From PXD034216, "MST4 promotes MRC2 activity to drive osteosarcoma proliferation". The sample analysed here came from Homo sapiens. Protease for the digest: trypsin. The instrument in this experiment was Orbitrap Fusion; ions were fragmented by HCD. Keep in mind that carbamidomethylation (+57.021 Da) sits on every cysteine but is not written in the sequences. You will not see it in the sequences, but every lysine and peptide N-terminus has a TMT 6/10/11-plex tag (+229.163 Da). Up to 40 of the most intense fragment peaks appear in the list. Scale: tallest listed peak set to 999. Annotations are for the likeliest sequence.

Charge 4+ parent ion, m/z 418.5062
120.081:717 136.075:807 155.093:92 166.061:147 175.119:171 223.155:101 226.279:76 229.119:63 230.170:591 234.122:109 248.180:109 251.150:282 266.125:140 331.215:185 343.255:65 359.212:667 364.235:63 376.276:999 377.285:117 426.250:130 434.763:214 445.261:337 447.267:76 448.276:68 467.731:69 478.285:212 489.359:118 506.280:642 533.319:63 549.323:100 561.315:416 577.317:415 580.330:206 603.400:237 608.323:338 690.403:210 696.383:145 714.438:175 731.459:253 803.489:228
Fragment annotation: 376.28 y1+, 489.36 y2+, 603.40 y3+, 731.46 y4+, 434.76 y5++, 359.21 b1+, 506.28 b2+, 577.32 b3+, 690.40 b4+, 803.49 b5+, 714.44 y4-NH3+, 426.25 y5-NH3++, 331.22 a1+, 478.29 a2+, 549.32 a3+, 223.16 internal LH-CO, 251.15 internal LH, 266.13 internal HQ, 364.24 internal ILH, 120.08 Imm-F, 230.17 cleaved tag
Proposed peptide: EFAILHQNLK, probability 0.99
PTMs: only the fixed ones
Formula: C72[13C]8H129N17[15N]2O19
Backbone bonds with an ion: 9 of 9
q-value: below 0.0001
Source protein: Sorting nexin-27 (SNX27, Q96L92)
Position in protein: 199-208
Taxon: Homo sapiens
Observed mass: 1669.996 Da
Order not fixed by the main ion series: none